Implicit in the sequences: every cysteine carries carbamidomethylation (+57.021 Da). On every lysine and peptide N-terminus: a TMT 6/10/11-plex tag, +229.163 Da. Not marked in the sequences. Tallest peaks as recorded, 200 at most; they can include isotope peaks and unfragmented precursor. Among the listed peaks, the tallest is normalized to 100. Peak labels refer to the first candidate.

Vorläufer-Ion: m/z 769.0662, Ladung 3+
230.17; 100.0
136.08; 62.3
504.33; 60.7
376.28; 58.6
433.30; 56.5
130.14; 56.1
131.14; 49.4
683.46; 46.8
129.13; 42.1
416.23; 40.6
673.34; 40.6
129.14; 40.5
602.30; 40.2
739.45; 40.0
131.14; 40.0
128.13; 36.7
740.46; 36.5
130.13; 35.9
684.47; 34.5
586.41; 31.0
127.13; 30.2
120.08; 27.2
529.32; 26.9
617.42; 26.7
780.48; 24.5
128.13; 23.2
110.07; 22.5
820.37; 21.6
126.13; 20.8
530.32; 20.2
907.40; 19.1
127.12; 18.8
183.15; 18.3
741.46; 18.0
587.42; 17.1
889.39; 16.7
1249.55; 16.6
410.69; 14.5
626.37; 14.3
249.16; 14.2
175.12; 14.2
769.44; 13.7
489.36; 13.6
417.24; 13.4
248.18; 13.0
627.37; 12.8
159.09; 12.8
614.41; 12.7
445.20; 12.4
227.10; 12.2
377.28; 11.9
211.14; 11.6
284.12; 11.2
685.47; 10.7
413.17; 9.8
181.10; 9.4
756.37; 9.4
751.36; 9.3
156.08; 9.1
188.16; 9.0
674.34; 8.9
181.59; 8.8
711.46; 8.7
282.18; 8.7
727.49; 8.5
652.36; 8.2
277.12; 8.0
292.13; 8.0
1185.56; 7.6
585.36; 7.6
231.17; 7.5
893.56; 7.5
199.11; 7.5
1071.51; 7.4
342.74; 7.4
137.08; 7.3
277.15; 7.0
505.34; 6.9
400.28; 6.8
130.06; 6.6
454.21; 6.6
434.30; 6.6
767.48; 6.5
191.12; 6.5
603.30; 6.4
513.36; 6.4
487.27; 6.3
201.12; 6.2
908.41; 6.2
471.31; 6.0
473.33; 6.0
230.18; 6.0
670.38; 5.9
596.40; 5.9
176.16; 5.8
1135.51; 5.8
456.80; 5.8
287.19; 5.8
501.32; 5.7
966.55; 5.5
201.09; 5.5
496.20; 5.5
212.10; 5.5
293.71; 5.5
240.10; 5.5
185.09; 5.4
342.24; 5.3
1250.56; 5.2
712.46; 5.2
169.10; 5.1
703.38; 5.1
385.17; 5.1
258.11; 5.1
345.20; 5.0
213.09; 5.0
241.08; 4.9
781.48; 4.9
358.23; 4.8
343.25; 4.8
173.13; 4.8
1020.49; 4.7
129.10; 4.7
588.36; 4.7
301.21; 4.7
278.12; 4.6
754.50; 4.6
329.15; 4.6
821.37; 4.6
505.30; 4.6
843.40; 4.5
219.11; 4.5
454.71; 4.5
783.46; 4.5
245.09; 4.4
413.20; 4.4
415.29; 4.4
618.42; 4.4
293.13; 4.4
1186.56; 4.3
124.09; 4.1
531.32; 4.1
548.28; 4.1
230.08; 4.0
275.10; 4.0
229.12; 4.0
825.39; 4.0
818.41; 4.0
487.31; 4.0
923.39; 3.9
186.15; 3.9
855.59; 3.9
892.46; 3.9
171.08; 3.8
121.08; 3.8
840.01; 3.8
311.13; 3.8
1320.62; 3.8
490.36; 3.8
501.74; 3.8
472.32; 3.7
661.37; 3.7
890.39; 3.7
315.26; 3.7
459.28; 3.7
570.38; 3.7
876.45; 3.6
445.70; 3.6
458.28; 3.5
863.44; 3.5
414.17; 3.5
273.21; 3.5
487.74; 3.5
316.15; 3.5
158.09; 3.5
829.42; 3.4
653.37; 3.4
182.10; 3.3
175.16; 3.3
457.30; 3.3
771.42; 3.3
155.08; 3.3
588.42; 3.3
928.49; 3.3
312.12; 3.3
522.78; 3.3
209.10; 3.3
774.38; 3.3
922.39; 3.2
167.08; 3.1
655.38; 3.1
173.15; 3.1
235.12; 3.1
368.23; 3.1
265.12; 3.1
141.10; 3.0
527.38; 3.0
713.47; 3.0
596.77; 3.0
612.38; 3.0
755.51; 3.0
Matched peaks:
ion	m/z
intact tag	230.17
imm(Y)	136.08
y3+	504.33
y1+	376.28
y2+	433.30
reporter ion	130.14
reporter ion	131.14
reporter ion	129.13
b2+	416.23
b5+	673.34
reporter ion	129.14
b4+	602.30
reporter ion	131.14
reporter ion	128.13
reporter ion	130.13
reporter ion	127.13
y4+	617.42
y5+	780.48
reporter ion	128.13
b6+	820.37
reporter ion	126.13
b7+	907.40
reporter ion	127.12
b7-H2O+	889.39
b11+	1249.55
b2+ 13C	417.24
y1+ 13C	377.28
b6-CH4SO+	756.37
b5+ 13C	674.34
b11-CH4SO+	1185.56
intact tag 13C	231.17
y6+	893.56
b9-CH4SO+	1071.51
imm(Y) 13C	137.08
y3+ 13C	505.34
y2+ 13C	434.30
b4+ 13C	603.30
b3+	487.27
b7+ 13C	908.41
b9+	1135.51
b1+	287.19
b11+ 13C	1250.56
int ADA	258.11
y5+ 13C	781.48
b8+	1020.49
b6+ 13C	821.37
b7-CH4SO+	843.40
y2-H2O+	415.29
y4+ 13C	618.42
b11-CH4SO+ 13C	1186.56
int DGG	230.08
y3-NH3+	487.31
b7-H2O+ 13C	890.39
a3+	459.28
int SLD	316.15
Best match: GEADAM(+15.99)SLDGGYIYIAGK
Assignment confidence: 60%
Other candidates: GEADAM(+15.99)SLDGGYLYIAGK, 40%
Mass alone cannot separate the I and L versions.
Neutral mass: 2304.177 Da
Likely also present: ADIPLPEGETSPLAPPLK/3 at m/z 768.45, with y2+ 489.36, b3+ 529.32, y3+ 586.41, b4+ 626.37, y4+ 683.46, b5+ 739.45, y5+ 754.50

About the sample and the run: Organism(s): Sus scrofa domesticus. Sample details: material: lung tissue; tmt mix: control and hydrogen sulfide inhalation lung samples; fraction: fraction 4. Digestion: trypsin. The measurements used Orbitrap Fusion Lumos as the mass spectrometer and HCD for fragmentation.